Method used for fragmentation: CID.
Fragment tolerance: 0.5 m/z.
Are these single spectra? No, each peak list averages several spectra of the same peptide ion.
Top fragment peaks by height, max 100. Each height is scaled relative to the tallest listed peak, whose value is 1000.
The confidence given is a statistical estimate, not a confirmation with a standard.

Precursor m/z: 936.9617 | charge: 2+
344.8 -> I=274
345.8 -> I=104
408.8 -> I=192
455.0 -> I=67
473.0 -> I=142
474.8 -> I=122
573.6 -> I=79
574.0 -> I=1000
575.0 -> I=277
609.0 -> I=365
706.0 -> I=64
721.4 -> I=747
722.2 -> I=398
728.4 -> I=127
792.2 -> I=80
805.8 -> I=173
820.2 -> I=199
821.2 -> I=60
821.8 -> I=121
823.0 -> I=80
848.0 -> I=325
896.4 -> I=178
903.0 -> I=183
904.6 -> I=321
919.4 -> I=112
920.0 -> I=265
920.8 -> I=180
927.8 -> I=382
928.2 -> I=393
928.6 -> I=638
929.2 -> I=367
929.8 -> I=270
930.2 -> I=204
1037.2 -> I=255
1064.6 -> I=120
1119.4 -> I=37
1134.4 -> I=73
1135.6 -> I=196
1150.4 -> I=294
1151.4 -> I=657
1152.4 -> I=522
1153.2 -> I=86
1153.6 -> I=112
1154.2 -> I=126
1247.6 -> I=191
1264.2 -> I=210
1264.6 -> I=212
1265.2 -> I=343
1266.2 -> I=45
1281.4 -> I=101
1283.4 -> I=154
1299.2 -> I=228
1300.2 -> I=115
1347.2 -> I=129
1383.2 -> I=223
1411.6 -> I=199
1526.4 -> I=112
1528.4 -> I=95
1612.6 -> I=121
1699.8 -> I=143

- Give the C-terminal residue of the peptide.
  Arginine, i.e. R.

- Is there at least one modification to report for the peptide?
  Yes, modified as follows: oxidation on M1.

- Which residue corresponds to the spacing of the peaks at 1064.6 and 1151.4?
  The match is serine (S): gap 86.8, residue mass 87.0.

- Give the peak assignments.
  473.0 (y4), 574.0 (y5), 721.4 (y6), 820.2 (y7), 1064.6 (y9), 1151.4 (y10), 1264.6 (y11), 1411.6 (y12), 706.0 (y12++), 1612.6 (y14), 609.0 (b5), 1299.2 (b11), 1528.4 (b13), 455.0 (y4-H2O), 792.2 (b7-NH3), 1281.4 (b11-H2O), 928.2 (prec-H2O++), 575.0 (y5 iso1), 821.2 (y7 iso1), 1300.2 (b11 iso1)

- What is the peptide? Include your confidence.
  1) M[Oxidation]LSNFLSEDVFTQGLR	99%